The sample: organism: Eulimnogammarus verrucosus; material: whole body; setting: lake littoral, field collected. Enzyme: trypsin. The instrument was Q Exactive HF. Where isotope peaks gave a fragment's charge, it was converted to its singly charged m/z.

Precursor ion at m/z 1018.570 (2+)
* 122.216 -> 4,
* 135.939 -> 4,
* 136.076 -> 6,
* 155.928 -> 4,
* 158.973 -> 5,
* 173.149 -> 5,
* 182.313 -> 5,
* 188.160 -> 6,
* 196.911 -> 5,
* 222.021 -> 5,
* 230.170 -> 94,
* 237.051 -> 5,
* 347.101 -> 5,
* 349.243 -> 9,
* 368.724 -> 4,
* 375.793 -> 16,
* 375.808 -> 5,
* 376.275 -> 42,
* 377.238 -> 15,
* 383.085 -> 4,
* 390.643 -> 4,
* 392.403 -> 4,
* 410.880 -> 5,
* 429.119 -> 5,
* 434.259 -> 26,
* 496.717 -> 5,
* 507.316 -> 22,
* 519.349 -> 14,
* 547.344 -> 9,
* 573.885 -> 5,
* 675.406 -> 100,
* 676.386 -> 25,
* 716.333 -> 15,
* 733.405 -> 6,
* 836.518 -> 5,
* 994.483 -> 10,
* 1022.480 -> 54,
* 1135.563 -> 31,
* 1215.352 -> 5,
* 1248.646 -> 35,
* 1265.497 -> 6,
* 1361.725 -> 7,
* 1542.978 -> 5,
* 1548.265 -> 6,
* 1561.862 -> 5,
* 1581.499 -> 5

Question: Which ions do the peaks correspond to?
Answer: {"y(4)": 675.41, "intact tag": 230.17, "b(7)": 1022.48, "y(1)": 376.28, "b(9)": 1248.65, "b(8)": 1135.56, "b(2)": 434.26, "b(4)": 676.39, "y(2)": 507.32, "b(1)": 377.24, "a(3)": 519.35, "a(7)": 994.48, "b(3)": 547.34, "a(1)": 349.24, "b(10)": 1361.73, "b(5)": 733.41, "internal-EGC(cam)": 347.10}

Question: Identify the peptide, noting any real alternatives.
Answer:
1. (tmt)-FGLEGC(cam)EILIPAMK(tmt), probability 0.99

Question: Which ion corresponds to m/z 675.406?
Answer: That peak, m/z 675.406, is y(4): the last 4 residues (PAMK), charge 1+.

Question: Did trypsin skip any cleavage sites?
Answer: No.